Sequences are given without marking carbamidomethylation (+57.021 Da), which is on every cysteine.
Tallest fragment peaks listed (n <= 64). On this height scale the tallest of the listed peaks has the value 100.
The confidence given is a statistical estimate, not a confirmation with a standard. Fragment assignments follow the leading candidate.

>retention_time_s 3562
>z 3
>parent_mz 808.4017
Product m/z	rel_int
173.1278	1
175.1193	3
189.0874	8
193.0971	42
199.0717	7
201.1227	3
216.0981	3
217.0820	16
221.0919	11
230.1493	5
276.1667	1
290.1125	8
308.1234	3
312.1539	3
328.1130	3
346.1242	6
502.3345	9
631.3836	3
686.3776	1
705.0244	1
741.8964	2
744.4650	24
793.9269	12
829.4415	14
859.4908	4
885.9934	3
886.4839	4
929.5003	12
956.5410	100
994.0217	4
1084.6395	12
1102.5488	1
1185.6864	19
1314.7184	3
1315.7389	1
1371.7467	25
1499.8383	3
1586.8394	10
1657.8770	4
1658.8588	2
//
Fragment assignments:
* 956.5410 = y8
* 193.0971 = a2
* 1371.7467 = y12
* 744.4650 = y6
* 1185.6864 = y10
* 217.0820 = int. SE
* 829.4415 = y15 2+
* 793.9269 = y14 2+
* 929.5003 = y17 2+
* 1084.6395 = y9
* 221.0919 = b2
* 1586.8394 = y14
* 502.3345 = y4
* 189.0874 = int. SE-CO
* 290.1125 = b3-H2O
* 199.0717 = int. SE-H2O
* 346.1242 = int. SEE
* 230.1493 = int. TK
* 859.4908 = y7
* 1657.8770 = y15
* 994.0217 = y18 2+
* 328.1130 = int. SEE-H2O
* 1314.7184 = y11
* 175.1193 = y1
* 308.1234 = b3
* 631.3836 = y5
* 216.0981 = int. SQ
* 201.1227 = int. SL
* 741.8964 = y13-NH3 2+
* 173.1278 = int. SL-CO
* 686.3776 = y12 2+
* 276.1667 = y2
Best hit: GYSEESLASQGETKPDLEIITR
Confidence: very strong
Elemental formula: C103H167N27O40
Calculated mass: 2422.1864 Da
Matched intensity: 95%
Backbone bonds with an ion: 17 of 21
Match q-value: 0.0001
Order not shown by the fragments: G1-Y2, S6-L7, S9-Q10

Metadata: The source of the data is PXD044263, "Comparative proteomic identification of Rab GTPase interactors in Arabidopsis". The sample derives from Arabidopsis thaliana. The protease used was trypsin. Instrument | Q Exactive.